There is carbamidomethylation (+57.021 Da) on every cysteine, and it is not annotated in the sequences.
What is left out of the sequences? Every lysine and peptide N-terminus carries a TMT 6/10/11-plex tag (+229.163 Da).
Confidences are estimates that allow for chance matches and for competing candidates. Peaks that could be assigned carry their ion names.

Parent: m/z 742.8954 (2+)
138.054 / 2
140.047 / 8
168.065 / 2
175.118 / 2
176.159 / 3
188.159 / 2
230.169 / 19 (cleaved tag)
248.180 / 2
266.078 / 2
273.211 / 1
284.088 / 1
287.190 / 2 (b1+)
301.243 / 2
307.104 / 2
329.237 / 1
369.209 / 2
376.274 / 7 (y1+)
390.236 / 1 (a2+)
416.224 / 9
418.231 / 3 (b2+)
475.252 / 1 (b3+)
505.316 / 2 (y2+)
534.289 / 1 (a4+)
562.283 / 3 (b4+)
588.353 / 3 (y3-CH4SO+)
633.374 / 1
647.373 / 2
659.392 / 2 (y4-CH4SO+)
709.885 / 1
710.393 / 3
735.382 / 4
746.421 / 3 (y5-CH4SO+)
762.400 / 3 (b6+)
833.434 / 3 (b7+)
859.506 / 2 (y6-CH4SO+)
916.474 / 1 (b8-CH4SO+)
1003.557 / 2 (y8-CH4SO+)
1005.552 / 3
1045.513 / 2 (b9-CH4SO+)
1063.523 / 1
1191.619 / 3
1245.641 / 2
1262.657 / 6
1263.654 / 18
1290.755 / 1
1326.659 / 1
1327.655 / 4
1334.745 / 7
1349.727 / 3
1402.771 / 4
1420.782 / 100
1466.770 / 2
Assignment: GMGSLSAM(ox)EK, 90%
Modifications: oxidation on M8 | Calculated monoisotopic mass: 1483.7780 Da | Intensity explained: 23% | Observed mass: 1483.776 Da | Order taken from the database: L5-S6

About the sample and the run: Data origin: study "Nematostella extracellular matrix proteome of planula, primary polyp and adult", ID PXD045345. Material from Nematostella vectensis was analysed. Protein digestion was performed with trypsin. The instrument in this experiment was Q Exactive.